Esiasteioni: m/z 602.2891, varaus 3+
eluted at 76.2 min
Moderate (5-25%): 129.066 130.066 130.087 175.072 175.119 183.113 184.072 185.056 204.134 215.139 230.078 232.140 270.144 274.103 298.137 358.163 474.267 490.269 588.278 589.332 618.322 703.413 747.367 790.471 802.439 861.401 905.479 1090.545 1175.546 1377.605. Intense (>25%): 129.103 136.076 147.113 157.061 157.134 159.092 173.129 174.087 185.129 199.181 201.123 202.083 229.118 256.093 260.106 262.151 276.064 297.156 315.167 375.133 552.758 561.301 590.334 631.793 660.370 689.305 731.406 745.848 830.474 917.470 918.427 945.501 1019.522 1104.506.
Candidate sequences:
1) NSLIN[Deamidated]SAWGNEEREGK	near certain, 99%
Modifications: deamidation on N5
Formula: C75H117N23O29
Calculated monoisotopic mass: 1803.8388 Da
Precursor error: +3.7 ppm
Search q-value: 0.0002
Protein: 32 kDa GBP (lec-2, Q20684)
Peaks accounted for: y8 918.427; imm W 159.092; y12 2+ 689.305; b3 315.167; b2 202.083; a2 174.087; int SL 201.123; y1-H2O 129.103; y1 147.113; y9 1104.506; y9 2+ 552.758; y13 2+ 745.848; b3-H2O 297.156; int SL-CO 173.129; y11 2+ 631.793; int N[Deamidated]SA-H2O 256.093; int IN[Deamidated] 229.118; y1-NH3 130.087; b3-NH3 298.137; int N[Deamidated]SA 274.103; y10 2+ 588.278; y12 1377.605; y5 618.322; b2-NH3 185.056; b2-H2O 184.072; y2 204.134; y10 1175.546; y6 747.367; y7 861.401; int SL-H2O 183.113

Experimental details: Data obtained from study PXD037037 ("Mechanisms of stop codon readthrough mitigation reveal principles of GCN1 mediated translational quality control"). Species listed for the study: Caenorhabditis elegans and Homo sapiens. Enzyme: trypsin. Data were collected with HCD fragmentation on Q Exactive HF.